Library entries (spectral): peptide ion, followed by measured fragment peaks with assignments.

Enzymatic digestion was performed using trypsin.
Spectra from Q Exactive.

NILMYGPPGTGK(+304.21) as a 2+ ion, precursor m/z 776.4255
110.071 (int. 134) 126.533 (int. 63) 136.075 (int. 277)[imm Y] 141.102 (int. 111) 145.109 (int. 70) 147.108 (int. 109) 166.101 (int. 75) 200.139 (int. 999)[a2]
201.183 (int. 97) 203.183 (int. 67) 219.193 (int. 85) 223.200 (int. 90) 228.134 (int. 970)[b2] 245.130 (int. 73)[int(LM)] 267.116 (int. 75) 341.217 (int. 726)[b3]
430.757 (int. 366)[y6^2] 451.310 (int. 130)[y1] 472.260 (int. 78)[b4] 666.397 (int. 85)[y4] 681.293 (int. 78) 763.453 (int. 357)[y5] 860.507 (int. 576)[y6] 917.529 (int. 404)[y7]
924.895 (int. 80) 1080.574 (int. 99)[y8] 1081.565 (int. 78)
Assignment confidence: 99%

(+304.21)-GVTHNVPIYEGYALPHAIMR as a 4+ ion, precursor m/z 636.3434
110.071 (int. 999)[imm H] 136.075 (int. 729)[imm Y] 143.100 (int. 41) 166.061 (int. 39) 166.101 (int. 39) 175.118 (int. 197)[y1] 183.149 (int. 506)[int(PI-28)] 201.182 (int. 39)
211.143 (int. 253)[int(PI)] 219.193 (int. 81) 235.119 (int. 210)[int(PH)] 252.108 (int. 41)[int(HN)] 265.118 (int. 65)[int(YE-28)] 274.186 (int. 34) 289.132 (int. 34)[y2-17] 293.112 (int. 68)[int(YE)]
306.159 (int. 122)[y2] 314.170 (int. 127)[y5^2] 336.208 (int. 110) 341.201 (int. 115)[b4-18^2] 350.136 (int. 145) 350.208 (int. 259)[b4^2] 362.231 (int. 125)[b1] 362.698 (int. 118)[y6^2]
374.208 (int. 67)[int(PIY)] 393.229 (int. 74) 398.220 (int. 31)[b5-18^2] 406.728 (int. 61) 407.228 (int. 819)[b5^2] 419.240 (int. 116)[y3] 433.303 (int. 71)[a2] 442.763 (int. 119)
451.312 (int. 31) 456.762 (int. 304)[b6^2] 461.297 (int. 188)[b2] 490.279 (int. 140)[y4] 497.281 (int. 82) 503.248 (int. 32)[int(PIYE)] 505.291 (int. 38)[b7^2] 518.319 (int. 37)
544.333 (int. 151)[b3-18] 561.829 (int. 119)[b8^2] 562.346 (int. 330)[b3] 588.400 (int. 37) 627.336 (int. 103)[y5] 687.461 (int. 64) 699.403 (int. 85)[b4] 707.359 (int. 38)[y6-17]
708.372 (int. 39) 724.389 (int. 699)[y6] 726.386 (int. 72) 736.392 (int. 102)[b11^2] 813.445 (int. 137)[b5] 837.479 (int. 126)[y7] 838.467 (int. 74) 841.478 (int. 31)
884.517 (int. 63)[a6] 908.515 (int. 128)[y8] 912.520 (int. 134)[b6] 913.510 (int. 69) 1128.589 (int. 153)[y10] 1257.630 (int. 35)[y11] 1420.678 (int. 84)[y12] 1421.680 (int. 86)[y12 M+1]
Assignment confidence: 99%